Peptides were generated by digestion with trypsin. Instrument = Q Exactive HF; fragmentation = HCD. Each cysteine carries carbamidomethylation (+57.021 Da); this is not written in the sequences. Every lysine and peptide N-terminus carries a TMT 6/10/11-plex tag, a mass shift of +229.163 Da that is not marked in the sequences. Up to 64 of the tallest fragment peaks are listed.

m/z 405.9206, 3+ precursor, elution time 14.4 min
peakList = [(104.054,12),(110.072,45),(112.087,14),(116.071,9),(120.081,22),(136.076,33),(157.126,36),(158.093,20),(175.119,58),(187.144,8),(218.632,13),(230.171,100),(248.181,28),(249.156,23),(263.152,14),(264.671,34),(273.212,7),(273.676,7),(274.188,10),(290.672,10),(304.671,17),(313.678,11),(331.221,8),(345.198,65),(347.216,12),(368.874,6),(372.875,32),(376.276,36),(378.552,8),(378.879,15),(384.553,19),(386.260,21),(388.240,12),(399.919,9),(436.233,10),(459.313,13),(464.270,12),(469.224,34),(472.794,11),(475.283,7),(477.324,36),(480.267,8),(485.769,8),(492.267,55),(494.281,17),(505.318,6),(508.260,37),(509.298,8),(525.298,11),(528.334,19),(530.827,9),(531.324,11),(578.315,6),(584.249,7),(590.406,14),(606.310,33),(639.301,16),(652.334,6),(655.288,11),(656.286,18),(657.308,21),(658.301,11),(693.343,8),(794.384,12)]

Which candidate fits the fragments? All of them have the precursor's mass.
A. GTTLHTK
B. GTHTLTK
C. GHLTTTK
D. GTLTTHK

B fits best. Ion types: b and y; matched: 3 for A, 7 for B, 2 for C and 2 for D.

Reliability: 95%
Fragment ions:
110.072 → imm H
230.171 → intact tag
263.152 → b3 2+
304.671 → b4-H2O 2+
313.678 → b4 2+
376.276 → y1
388.240 → b2
399.919 → precursor-H2O 3+
459.313 → y2-H2O
477.324 → y2
525.298 → b3
590.406 → y3